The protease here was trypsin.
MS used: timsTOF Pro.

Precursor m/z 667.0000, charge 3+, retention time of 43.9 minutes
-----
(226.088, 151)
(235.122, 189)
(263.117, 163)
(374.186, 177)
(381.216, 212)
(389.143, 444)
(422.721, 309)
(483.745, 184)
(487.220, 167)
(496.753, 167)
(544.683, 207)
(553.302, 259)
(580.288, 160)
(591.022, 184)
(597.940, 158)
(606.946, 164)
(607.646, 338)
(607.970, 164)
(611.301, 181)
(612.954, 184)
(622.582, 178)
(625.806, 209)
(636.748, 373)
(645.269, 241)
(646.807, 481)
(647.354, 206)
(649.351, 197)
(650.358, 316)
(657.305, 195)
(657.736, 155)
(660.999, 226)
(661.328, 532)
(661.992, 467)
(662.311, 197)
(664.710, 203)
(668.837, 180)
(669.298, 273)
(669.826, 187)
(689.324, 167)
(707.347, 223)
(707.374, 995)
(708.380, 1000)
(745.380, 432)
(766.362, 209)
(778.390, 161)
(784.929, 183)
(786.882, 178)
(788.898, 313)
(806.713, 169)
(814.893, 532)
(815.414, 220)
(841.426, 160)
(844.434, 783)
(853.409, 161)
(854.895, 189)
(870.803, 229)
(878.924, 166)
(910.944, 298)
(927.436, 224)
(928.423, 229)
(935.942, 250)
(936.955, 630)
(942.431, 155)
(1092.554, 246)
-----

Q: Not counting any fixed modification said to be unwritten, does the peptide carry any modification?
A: No modifications to list.

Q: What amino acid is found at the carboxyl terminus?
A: Residue: lysine (K).

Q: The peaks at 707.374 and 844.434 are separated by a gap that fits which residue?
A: The gap comes to 137.060. The residue that fits is histidine (H), residue mass 137.059.

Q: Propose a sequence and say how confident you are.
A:
1) KNQYLMETFHGPTASFK (secure, 99%)

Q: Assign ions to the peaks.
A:
y7	707.37
y8	844.43
prec-NH3(3+)	661.33
y14(2+)	814.89
b10(2+)	646.81
y6	650.36
y8(2+)	422.72
y5	553.30
y16(2+)	935.94
y10	1092.55
prec-H2O(3+)	661.00
y16-NH3(2+)	927.44
y3	381.22
b5	647.35
y11(2+)	611.30
y15(2+)	878.92
b6	778.39
b15(2+)	853.41

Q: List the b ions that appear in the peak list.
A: b5, b6, b10 and b15.

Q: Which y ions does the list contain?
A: y3, y5, y6, y7, y8, y10, y11, y14, y15 and y16.